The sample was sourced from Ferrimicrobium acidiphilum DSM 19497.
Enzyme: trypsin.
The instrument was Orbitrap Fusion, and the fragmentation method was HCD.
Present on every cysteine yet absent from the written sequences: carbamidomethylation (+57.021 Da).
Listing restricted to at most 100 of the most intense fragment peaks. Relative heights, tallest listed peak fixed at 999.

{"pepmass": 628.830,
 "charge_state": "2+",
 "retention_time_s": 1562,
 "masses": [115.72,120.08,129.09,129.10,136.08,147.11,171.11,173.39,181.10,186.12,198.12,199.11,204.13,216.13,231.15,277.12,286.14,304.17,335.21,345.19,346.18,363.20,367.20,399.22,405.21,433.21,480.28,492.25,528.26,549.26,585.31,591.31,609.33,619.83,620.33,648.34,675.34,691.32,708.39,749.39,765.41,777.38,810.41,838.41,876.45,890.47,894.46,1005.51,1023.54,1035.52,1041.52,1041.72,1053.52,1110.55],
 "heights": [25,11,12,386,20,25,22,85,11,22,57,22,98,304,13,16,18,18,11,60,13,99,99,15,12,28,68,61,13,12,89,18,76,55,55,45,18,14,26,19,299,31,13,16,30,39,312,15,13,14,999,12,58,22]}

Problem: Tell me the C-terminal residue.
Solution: Lysine, K.

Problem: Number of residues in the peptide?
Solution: 11 residues in total.

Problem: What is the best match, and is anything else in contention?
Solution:
  SKFEGVELYGK (confidence 0.99)

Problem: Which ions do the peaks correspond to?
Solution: 120.08 = imm F, 129.10 = y1-H2O, 136.08 = imm Y, 147.11 = y1, 186.12 = y2-H2O, 198.12 = b2-H2O, 199.11 = b2-NH3, 204.13 = y2, 216.13 = b2, 277.12 = internal FE, 286.14 = internal EGV, 335.21 = a3, 345.19 = b3-H2O, 346.18 = b3-NH3, 363.20 = b3, 367.20 = y3, 399.22 = internal GVEL, 405.21 = internal KFE, 433.21 = internal FEGV, 480.28 = y4, 492.25 = b4, 585.31 = y10^2, 609.33 = y5, 619.83 = precursor-H2O^2, 620.33 = precursor-H2O^2 13C, 648.34 = b6, 708.39 = y6, 765.41 = y7, 777.38 = b7, 876.45 = y8-H2O, 890.47 = b8, 894.46 = y8, 1035.52 = b9-H2O, 1041.52 = y9, 1053.52 = b9, 1110.55 = b10